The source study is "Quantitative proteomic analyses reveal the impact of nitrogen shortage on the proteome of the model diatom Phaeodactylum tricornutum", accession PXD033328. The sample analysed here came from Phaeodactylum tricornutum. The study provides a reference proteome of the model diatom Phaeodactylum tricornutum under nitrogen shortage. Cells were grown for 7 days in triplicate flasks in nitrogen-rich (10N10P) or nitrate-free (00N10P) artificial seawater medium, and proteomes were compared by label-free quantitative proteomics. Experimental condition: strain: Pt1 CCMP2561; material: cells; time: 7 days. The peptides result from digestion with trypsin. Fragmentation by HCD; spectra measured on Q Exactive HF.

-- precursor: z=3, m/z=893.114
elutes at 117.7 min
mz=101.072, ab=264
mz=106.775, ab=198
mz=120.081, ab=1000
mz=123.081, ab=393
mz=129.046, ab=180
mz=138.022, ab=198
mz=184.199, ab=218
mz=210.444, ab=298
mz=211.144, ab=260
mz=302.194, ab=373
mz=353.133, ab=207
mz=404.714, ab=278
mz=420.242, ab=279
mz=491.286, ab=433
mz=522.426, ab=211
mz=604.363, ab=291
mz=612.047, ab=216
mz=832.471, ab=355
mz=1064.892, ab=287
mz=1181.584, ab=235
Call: FAPPLTITEQETDEC(cam)LDIIASSVK - 60% or something unlisted - 40%
Annotated peaks:
  120.081 imm. F
  491.286 y5
  832.471 y8
  604.363 y6
  420.242 y4
  101.072 imm. Q
  211.144 int PL
  1181.584 y21++